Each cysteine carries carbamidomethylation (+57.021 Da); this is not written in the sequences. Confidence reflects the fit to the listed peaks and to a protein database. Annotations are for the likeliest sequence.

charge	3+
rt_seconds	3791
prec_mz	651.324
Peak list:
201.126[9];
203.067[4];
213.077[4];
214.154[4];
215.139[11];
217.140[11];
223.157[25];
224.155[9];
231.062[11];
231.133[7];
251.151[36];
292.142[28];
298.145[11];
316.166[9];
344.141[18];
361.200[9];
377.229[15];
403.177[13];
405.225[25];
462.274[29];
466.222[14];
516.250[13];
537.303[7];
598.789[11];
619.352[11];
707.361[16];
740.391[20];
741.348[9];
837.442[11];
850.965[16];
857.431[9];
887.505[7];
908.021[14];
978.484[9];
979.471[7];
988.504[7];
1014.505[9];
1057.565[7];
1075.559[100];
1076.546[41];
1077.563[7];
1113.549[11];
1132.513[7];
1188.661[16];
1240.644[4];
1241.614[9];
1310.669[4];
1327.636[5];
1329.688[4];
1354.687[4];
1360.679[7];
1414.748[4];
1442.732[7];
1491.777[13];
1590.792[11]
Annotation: y4 at 462.274, y6 at 707.361, y10 at 1075.559, y11 at 1188.661, y14²⁺ at 740.391, b2 at 231.062, b3 at 344.141, b10²⁺ at 516.250, b11 at 1132.513, y2-NH3 at 201.126, y10-H2O at 1057.565, y15-H2O at 1590.792, a2 at 203.067, int(PGH) at 292.142, int(PFA) at 316.166, int(PGHI) at 405.225
Peptide matches:
1. DDIEPGHIPGTINMPFAK 99%
Modified residues: none | Calculated monoisotopic mass: 1950.9509 Da | Order not shown by the fragments: P5-H7, P9-G10, N13-M14, P15-K18

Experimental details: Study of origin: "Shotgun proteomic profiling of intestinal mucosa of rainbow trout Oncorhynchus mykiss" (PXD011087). The sample analysed here came from Oncorhynchus mykiss. For digestion, trypsin was used. Run on TripleTOF 5600.